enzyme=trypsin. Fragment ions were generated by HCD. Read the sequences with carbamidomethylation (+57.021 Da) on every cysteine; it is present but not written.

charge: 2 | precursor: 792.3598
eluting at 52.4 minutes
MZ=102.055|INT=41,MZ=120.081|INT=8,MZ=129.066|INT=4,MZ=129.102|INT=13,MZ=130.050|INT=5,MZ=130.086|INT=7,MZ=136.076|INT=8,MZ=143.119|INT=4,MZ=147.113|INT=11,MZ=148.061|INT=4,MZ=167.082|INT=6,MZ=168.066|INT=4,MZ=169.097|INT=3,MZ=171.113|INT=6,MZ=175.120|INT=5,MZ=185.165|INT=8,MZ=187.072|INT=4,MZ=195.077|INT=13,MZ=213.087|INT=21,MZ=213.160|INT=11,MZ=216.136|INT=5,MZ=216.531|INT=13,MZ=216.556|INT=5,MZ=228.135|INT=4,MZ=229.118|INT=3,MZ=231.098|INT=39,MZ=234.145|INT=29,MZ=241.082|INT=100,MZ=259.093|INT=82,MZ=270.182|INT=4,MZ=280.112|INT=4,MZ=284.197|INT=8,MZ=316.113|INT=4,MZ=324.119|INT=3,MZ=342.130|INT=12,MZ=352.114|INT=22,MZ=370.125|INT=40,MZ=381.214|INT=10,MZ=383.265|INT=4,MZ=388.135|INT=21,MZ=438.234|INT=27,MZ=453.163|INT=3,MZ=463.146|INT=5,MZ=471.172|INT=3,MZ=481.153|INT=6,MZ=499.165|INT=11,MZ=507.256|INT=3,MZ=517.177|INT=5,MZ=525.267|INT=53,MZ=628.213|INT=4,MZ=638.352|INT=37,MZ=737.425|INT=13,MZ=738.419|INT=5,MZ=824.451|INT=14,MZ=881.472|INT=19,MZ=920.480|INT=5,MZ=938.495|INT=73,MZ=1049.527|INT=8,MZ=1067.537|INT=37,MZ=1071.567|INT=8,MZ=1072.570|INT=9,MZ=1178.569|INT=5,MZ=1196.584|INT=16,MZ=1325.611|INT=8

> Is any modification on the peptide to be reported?
No, none to report.

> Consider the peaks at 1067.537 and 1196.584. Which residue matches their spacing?
The difference is 129.047, which corresponds to glutamate (E), residue mass 129.043.

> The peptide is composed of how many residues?
Length: 15 residues.

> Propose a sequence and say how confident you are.
1. EEEEEGGSVLSGFSK [secure, 99%]

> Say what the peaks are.
b(2)-H2O	241.082
b(2)	259.093
y(10)	938.495
y(5)	525.267
a(1)	102.055
b(3)-H2O	370.125
a(2)	231.098
y(6)	638.352
y(11)	1067.537
y(2)	234.145
y(4)	438.234
b(3)	388.135
y(9)	881.472
y(12)	1196.584
y(8)	824.451
y(7)	737.425
y(1)-H2O	129.102
y(1)	147.113
b(4)-H2O	499.165
int. VL	213.160
y(3)	381.214
y(11)-H2O	1049.527
int. VL-CO	185.165
immonium F	120.081
y(1)-NH3	130.086
y(12)-H2O	1178.569
b(4)	517.177
y(2)-H2O	216.136
y(10)-H2O	920.480
int. EG	187.072
b(5)-H2O	628.213
int. EEG	316.113
y(5)-H2O	507.256

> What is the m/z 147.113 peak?
That peak, m/z 147.113, is y(1): the last residue (K), charge 1+.

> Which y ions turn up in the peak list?
y1, y2, y3, y4, y5, y6, y7, y8, y9, y10, y11 and y12.

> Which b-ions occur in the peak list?
b2, b3 and b4.